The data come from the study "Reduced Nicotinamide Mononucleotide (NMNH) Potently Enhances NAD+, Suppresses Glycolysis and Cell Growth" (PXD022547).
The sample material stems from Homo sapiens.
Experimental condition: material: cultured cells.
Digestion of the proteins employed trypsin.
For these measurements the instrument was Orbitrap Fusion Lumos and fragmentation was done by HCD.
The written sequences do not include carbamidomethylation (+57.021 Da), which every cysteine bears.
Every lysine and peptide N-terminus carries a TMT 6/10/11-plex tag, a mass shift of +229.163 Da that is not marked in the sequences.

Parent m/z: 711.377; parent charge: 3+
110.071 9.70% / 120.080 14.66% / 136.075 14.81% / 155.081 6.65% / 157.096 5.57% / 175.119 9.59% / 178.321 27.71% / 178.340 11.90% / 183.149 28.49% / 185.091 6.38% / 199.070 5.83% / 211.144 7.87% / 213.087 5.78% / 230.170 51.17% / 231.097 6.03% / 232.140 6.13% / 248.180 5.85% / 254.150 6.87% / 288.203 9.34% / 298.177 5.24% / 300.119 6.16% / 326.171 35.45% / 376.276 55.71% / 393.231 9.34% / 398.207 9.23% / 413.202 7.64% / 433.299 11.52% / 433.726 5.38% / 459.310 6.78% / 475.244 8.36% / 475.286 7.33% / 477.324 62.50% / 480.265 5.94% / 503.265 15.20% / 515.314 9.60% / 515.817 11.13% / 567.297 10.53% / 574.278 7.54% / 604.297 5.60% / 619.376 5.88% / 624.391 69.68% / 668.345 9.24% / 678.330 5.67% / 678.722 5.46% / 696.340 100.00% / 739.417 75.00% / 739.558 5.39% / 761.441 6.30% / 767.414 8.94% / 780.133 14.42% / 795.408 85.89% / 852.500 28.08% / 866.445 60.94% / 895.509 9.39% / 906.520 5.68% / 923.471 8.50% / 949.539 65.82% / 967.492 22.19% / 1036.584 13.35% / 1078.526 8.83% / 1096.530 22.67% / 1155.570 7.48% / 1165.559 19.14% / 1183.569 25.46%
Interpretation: YSSEVATESPLDFTK (99%)
Chemical formula: C90[13C]8H152N18[15N]2O32; Explained intensity: 74%; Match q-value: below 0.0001; Source protein: Nucleolar complex protein 3 homolog (NOC3L, Q8WTT2); Position in protein: 779-793; Observed mass: 2131.109 Da; Order not fixed by the main ion series: none
Peak identities: {"376.276": "y_1", "477.324": "y_2", "624.391": "y_3", "739.417": "y_4", "852.500": "y_5", "1036.584": "y_7", "393.231": "b_1", "480.265": "b_2", "567.297": "b_3", "696.340": "b_4", "795.408": "b_5", "866.445": "b_6", "967.492": "b_7", "1096.530": "b_8", "1183.569": "b_9", "459.310": "y_2-H2O", "678.330": "b_4-H2O", "1078.526": "b_8-H2O", "1165.559": "b_9-H2O", "668.345": "a_4", "767.414": "a_5", "1155.570": "a_9", "157.096": "int(SP-CO)", "183.149": "int(PL-CO)", "185.091": "int(SP)", "211.144": "int(PL)", "213.087": "int(TE-H2O)", "231.097": "int(TE)", "298.177": "int(SPL)", "326.171": "int(PLD)", "413.202": "int(SPLD)", "120.080": "imm(F)", "136.075": "imm(Y)", "230.170": "intact tag"}